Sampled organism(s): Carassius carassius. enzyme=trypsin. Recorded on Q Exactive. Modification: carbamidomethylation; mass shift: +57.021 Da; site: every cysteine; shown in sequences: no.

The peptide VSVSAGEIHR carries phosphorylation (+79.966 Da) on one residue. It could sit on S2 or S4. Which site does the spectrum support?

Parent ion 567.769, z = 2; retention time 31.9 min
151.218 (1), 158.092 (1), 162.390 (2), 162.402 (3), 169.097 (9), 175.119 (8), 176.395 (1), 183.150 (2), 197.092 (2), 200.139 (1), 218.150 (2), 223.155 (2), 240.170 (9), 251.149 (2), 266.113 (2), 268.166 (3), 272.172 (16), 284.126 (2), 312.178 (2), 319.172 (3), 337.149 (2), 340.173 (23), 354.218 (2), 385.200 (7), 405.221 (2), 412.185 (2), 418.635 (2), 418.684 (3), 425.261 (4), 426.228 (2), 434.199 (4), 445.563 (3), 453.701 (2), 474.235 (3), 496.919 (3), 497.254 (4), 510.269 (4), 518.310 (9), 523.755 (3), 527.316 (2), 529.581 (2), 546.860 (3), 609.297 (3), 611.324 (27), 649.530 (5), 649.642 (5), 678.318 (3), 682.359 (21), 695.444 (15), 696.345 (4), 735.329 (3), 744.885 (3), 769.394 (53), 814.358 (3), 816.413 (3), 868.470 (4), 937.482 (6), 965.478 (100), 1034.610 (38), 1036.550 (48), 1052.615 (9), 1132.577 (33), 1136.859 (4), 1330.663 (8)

The site of modification is S2; the peptide is VS[+79.9663]VSAGEIHR. Localization to S2 is in line with y7^2 at 385.200, y7 at 769.394 and y8 at 868.470; localization to S4 is not.

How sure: firm, 99%
Fragment annotation: y7 (769.394), y5 (611.324), y6 (682.359), b2-H3PO4 (169.097), y1 (175.119), y7^2 (385.200), y9-H3PO4 (937.482), y3 (425.261), y8 (868.470), b3-H3PO4 (268.166), y2 (312.178), y1-NH3 (158.092)